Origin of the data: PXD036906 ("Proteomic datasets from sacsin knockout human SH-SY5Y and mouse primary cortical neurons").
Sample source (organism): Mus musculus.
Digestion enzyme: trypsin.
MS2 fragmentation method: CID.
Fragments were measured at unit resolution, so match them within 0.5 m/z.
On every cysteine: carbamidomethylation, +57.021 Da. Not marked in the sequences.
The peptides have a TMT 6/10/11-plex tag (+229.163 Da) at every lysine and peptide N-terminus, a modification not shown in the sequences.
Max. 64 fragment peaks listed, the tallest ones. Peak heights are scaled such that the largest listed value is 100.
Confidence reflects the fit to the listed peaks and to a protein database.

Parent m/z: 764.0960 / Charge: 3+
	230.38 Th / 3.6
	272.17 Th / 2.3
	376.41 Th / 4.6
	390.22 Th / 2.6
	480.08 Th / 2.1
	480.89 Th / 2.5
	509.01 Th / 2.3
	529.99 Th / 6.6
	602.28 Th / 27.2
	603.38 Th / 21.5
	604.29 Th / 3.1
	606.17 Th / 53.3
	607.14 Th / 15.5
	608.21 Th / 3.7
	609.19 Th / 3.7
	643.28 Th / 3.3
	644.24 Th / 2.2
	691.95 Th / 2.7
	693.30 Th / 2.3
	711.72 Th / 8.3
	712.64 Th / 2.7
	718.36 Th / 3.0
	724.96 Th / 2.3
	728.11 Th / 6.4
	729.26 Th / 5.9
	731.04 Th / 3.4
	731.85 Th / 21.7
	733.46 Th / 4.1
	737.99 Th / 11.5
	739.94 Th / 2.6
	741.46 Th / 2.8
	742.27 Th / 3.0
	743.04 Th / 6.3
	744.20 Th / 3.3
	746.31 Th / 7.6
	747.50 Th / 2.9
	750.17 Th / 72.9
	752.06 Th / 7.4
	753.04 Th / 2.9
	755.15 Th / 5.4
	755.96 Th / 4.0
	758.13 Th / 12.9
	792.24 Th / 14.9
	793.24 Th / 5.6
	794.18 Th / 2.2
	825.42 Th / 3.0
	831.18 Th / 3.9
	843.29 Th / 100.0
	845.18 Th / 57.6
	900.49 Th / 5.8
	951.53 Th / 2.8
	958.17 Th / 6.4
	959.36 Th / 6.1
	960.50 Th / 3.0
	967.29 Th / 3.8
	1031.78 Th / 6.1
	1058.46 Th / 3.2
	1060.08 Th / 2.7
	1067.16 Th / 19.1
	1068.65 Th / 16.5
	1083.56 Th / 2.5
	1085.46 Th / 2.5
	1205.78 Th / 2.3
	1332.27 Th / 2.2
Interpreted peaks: 602.28 y3; 1205.78 y6; 750.17 y9++; 843.29 y11++; 900.49 y12++; 390.22 b1; 606.17 b3; 792.24 b5; 1085.46 b8; 845.18 b11++; 958.17 b13++; 758.13 prec-H2O+++; 607.14 b3 13C; 793.24 b5 13C
Peptide call: CTN(+0.98)GEPPVFVKPEK
Certainty: 0.98
Formula: C95[13C]12H171N20[15N]3O29S | Calculated monoisotopic mass: 2289.2647 Da | Explained intensity: 59% | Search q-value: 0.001 | Protein match: Metabotropic glutamate receptor 7 (Grm7, Q68ED2) | Residues: 136-149 | Organism: Mus musculus | Neutral mass: 2289.266 Da | Order not fixed by the main ion series: G4-E5, P6-V8, F9-K11, P12-E13